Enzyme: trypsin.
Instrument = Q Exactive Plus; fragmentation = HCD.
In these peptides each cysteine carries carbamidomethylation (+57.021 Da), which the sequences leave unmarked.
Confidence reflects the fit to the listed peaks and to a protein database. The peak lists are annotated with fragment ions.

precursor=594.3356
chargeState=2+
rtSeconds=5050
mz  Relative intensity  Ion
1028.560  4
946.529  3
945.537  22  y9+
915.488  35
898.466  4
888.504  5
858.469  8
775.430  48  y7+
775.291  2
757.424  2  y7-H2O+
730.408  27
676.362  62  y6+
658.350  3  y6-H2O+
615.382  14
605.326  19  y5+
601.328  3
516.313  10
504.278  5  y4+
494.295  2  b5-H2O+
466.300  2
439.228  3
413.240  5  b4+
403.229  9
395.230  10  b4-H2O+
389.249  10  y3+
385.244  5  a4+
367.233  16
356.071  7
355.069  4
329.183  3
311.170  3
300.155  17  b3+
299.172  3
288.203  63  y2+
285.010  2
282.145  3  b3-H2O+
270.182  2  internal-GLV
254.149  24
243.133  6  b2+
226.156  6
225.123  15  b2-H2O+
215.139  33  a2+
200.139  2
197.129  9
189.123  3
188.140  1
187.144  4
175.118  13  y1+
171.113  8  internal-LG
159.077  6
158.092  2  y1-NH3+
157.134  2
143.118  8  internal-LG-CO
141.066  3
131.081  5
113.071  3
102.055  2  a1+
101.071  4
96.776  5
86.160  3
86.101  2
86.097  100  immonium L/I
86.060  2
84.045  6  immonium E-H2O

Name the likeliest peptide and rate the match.
ELGLVATDTLR, 0.99
Likely also present: GTLGQDVIDIR/2 at m/z 593.83, with b2+ 159.077, b4+ 329.183, y3+ 403.229, y4+ 516.313, y5+ 615.382, y6+ 730.408, y7+ 858.469, y8+ 915.488